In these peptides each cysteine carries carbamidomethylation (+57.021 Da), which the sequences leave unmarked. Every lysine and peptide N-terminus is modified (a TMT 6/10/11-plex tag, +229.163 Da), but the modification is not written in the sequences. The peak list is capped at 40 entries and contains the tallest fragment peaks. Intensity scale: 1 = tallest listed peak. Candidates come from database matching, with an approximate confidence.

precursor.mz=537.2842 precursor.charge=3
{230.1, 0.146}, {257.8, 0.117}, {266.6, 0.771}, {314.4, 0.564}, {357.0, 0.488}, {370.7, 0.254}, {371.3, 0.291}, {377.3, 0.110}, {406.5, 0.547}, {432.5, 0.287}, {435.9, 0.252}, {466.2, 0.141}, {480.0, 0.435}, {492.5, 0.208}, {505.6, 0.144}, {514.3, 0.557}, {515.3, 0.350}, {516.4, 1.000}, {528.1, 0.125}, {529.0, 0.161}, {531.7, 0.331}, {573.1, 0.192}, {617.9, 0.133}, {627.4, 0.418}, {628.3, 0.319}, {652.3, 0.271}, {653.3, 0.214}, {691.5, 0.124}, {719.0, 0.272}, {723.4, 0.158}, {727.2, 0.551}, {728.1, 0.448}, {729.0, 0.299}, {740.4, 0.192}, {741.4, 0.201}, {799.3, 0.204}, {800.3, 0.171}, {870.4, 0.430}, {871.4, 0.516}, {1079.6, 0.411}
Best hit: FHLIAM[Oxidation]DAYQR
Confidence: confident, 99%
Modifications: oxidation on M6
Theoretical neutral mass: 1608.8285 Da
Precursor mass error: +1.4 ppm
Share of listed intensity explained: 41%
Cleavages seen: 7 of 10
Species: Homo sapiens
Assignments: b3^2 at 314.4 | b2 at 514.3 | b5^2 at 406.5 | b6^2 at 480.0 | y7 at 870.4 | b3 at 627.4 | precursor-H2O^3 at 531.7 | y5 at 652.3 | b4^2 at 370.7 | y7^2 at 435.9 | y8^2 at 492.5 | y6 at 799.3 | b8^2 at 573.1 | b4 at 740.4 | y3 at 466.2 | b2^2 at 257.8 | b1 at 377.3

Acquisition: organism=Homo sapiens. The sample: run type: fraction series; strain: Jurkat; material: cells; health: T-cell acute lymphoblastic leukemia cell line; time: 4 hours; tmt channels: vehicle (DMSO) x3, ALV1 1 µM, ALV2 1 µM; fraction: 5. The peptides come from proteins digested with trypsin. The measurements used Orbitrap Fusion Lumos as the mass spectrometer and CID for fragmentation. The fragment scans are low resolution (about ±0.5 m/z).